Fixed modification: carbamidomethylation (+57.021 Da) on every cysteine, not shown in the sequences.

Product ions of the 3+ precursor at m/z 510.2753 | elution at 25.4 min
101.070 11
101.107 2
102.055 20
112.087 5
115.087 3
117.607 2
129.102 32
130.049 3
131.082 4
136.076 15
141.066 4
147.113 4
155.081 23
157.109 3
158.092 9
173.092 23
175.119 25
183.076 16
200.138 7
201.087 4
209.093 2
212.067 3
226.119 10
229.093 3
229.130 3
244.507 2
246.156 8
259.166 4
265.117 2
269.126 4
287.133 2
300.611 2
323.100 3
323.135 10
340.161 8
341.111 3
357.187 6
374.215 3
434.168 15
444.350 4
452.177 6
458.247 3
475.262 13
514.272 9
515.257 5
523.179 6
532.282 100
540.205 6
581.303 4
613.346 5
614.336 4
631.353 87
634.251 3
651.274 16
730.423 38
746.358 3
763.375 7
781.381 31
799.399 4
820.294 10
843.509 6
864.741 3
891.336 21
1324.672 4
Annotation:
Q immonium	101.070
K immonium	101.107
a1	102.055
R-NH3 immonium	112.087
y1-H2O	157.109
y1-NH3	158.092
a2	173.092
y1	175.119
b2-H2O	183.076
b2	201.087
NN internal	229.093
y2-NH3	229.130
y2	246.156
GTQ-H2O internal	269.126
GTQ internal	287.133
y3-NH3	357.187
y3	374.215
y4	475.262
y5-H2O	514.272
y5-NH3	515.257
y5	532.282
b5-H2O	540.205
y6-H2O	613.346
y6	631.353
y7	730.423
b7-H2O	781.381
b7	799.399
y8	843.509
Proposed peptides:
1. EAENNKLVVGTQAR (near certain, 99%)
Chemical formula: C63H109N21O23
Intensity explained: 64%
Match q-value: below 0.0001
Protein match: Urocanate hydratase (hutU, A0A0B7GRK8)
Location: 492-505
Measured neutral mass: 1527.804 Da
Residues whose order the peaks leave open: E1-A2, E3-K6

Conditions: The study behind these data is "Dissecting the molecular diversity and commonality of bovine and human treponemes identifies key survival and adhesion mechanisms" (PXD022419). The sample: material: cell pellet. Digestion: trypsin. Mass spectrometer: Q Exactive.